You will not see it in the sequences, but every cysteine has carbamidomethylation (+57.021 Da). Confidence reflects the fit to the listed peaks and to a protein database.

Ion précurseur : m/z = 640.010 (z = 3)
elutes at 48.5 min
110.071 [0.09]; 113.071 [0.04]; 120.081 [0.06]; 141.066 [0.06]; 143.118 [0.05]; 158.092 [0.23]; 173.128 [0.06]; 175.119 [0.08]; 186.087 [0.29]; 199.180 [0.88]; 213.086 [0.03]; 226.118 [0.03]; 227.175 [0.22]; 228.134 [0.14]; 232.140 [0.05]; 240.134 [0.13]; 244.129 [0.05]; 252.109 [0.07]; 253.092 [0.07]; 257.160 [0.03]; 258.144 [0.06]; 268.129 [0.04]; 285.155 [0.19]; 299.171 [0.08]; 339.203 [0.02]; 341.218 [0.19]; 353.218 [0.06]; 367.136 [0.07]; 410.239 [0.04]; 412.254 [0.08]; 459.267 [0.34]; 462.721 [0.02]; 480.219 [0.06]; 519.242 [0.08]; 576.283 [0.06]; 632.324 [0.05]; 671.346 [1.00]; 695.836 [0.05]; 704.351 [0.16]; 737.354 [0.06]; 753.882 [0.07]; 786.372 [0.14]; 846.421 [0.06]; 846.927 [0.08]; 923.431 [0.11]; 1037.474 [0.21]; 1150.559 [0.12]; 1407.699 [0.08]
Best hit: LINAVGSIINHDPDVQGR
How sure: 0.99
Modified residues: none
Molecular formula: C82H136N26O27
Monoisotopic mass: 1917.0068 Da
Explained intensity: 90%
Bonds covered: 13 of 17
Neutral mass: 1917.008 Da
Stretches of unproven order: G6-S7, P13-D14, V15-Q16
Fragment matches:
110.071 immonium H
158.092 y1-17
175.119 y1
186.087 internal-NA
199.180 a2
213.086 internal-DP
226.118 internal-VGS-18
227.175 b2
228.134 internal-IN
232.140 y2
240.134 internal-GSI-18
244.129 internal-VGS
252.109 internal-NH
253.092 internal-HD
258.144 internal-GSI
285.155 internal-NAV
299.171 internal-INA
341.218 b3
367.136 internal-NHD
412.254 b4
459.267 y4
480.219 internal-INHD
519.242 y9^2+
632.324 y11^2+
671.346 y6
695.836 y13-17^2+
704.351 y13^2+
753.882 y14^2+
786.372 y7
846.421 y16^2+
846.927 y16^2+ 13C
923.431 y8
1037.474 y9
1150.559 y10
1407.699 y13

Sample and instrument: Sample source (organism): Synechococcus elongatus PCC 7942 = FACHB-805. Sample conditions: strain: PCC 7942; material: isolated thylakoid membranes; genotype: wild type; medium: BG11; treatment: growth light (40 µmol photons m-2 s-1); time: 14 days. Proteolytic enzyme: trypsin. The mass spectrometer used for acquisition was Q Exactive.